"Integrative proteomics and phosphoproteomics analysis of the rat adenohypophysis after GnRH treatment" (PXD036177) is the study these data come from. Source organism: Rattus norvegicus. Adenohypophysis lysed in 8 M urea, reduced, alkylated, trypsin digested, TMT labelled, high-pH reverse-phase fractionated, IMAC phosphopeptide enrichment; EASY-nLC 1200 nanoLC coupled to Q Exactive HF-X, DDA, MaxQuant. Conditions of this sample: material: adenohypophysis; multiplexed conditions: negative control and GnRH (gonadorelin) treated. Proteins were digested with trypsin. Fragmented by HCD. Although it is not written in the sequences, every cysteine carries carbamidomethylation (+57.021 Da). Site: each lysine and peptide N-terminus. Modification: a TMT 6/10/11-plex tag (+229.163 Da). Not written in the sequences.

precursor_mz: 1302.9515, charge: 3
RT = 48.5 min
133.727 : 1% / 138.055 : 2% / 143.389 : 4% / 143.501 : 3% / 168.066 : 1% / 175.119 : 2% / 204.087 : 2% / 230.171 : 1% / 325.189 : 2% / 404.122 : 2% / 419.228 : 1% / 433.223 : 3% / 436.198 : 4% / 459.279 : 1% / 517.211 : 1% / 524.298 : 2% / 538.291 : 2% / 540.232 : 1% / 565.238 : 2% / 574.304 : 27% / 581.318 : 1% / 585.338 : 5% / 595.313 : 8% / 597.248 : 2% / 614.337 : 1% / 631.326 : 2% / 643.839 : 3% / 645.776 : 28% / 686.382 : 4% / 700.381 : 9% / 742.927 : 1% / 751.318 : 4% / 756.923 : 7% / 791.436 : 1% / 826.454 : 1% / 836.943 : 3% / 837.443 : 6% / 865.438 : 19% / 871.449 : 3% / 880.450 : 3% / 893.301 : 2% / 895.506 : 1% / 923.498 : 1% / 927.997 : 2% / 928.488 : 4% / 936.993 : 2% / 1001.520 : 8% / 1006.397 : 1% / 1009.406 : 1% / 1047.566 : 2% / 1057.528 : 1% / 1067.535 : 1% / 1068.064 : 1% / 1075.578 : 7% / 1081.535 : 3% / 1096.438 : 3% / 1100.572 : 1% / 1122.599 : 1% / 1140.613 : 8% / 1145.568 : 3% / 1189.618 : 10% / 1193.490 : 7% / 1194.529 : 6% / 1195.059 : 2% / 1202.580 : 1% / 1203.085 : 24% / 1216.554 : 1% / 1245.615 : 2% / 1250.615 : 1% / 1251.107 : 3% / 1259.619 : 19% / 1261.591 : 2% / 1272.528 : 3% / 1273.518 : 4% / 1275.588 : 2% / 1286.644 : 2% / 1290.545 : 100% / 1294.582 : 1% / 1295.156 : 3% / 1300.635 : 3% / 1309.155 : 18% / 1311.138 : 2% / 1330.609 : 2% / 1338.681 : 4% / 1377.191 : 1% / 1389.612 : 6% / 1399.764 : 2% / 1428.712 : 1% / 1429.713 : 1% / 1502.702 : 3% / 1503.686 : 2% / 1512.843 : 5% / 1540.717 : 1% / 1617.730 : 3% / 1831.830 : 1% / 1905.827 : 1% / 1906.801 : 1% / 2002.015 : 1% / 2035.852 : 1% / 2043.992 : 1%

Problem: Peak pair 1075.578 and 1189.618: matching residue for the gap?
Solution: Observed 114.040, residue mass 114.043, matched to asparagine (N).

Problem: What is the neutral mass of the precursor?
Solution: Evaluating 3 × (m/z − 1.00728) gives 3905.833 Da.

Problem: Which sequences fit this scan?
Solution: TQDGPHPINPLICSLECQDLVPPSEEWETCR
Posterior probability: 0.99

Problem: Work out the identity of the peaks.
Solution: {"175.119": "y1", "230.171": "whole tag", "325.189": "int PIN", "404.122": "int CQD", "433.223": "b6++", "436.198": "y3", "459.279": "b2", "517.211": "int CQDL", "538.291": "b8++", "540.232": "int PPSEE", "565.238": "y4", "574.304": "b3", "595.313": "b9++", "597.248": "y9++", "631.326": "b4", "643.839": "b10++", "645.776": "y10++", "700.381": "b11++", "751.318": "y5", "756.923": "b12++", "836.943": "b13++", "837.443": "a6", "865.438": "b6", "871.449": "b14-H2O++", "880.450": "b14++", "927.997": "b15-H2O++", "928.488": "b15-NH3++", "936.993": "b15++", "1001.520": "b16++", "1009.406": "y7", "1075.578": "b8", "1081.535": "b17++", "1096.438": "y8", "1145.568": "b18++", "1189.618": "b9", "1193.490": "y9", "1203.085": "b19++", "1250.615": "b20-H2O++", "1251.107": "b20-NH3++", "1259.619": "b20++", "1272.528": "y10-H2O", "1273.518": "y10-NH3", "1290.545": "y10", "1300.635": "b21-NH3++", "1309.155": "b21++", "1389.612": "y11", "1399.764": "b11", "1502.702": "y12", "1512.843": "b12", "1617.730": "y13", "1905.827": "y15", "2002.015": "b16"}

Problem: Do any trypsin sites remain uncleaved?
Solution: Zero.

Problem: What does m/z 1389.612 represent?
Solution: For m/z 1389.612, the assignment is y11: the last 11 residues (VPPSEEWETCR), charge 1+.